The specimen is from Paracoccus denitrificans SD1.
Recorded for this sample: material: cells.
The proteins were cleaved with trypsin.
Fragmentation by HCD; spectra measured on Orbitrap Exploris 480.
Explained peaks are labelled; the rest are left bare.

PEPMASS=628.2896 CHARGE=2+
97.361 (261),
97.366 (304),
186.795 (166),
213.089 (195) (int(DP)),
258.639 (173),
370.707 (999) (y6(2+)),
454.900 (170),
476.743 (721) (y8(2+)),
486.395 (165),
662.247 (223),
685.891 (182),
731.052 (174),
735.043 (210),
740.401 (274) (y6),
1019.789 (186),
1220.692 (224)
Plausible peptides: {"MGDPDPEKNPR": "tentative, 60%", "something unlisted": "tentative, 40%"}
Measured neutral mass: 1254.565 Da